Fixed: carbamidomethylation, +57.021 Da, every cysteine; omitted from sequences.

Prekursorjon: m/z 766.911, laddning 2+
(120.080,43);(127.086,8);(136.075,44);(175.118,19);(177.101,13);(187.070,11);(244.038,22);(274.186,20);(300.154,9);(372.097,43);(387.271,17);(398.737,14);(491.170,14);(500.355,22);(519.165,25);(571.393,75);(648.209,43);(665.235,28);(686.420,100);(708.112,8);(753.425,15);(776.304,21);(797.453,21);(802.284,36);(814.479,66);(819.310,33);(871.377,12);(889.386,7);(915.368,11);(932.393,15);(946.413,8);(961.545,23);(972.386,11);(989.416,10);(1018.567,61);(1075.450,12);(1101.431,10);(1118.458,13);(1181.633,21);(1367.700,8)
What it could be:
1. FAYDGLIPLPDGVR (toss-up, 60%)
2. something else (toss-up, 40%)
Measured neutral mass: 1531.807 Da
Ion assignments: 120.080: imm. F, 136.075: imm. Y, 175.118: y1, 274.186: y2, 753.425: y7

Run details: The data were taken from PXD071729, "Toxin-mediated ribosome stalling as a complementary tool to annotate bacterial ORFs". The sample was taken from Mycobacterium tuberculosis H37Rv. Cultures induced with anhydrotetracycline 36 h, labelled with azidohomoalanine 12 h; newly synthesized proteins captured on alkyne click-chemistry resin, on-column trypsin digestion; label-free LC-MS/MS on Orbitrap Eclipse. Protein digestion was performed with trypsin. Analysis was carried out on Orbitrap Eclipse.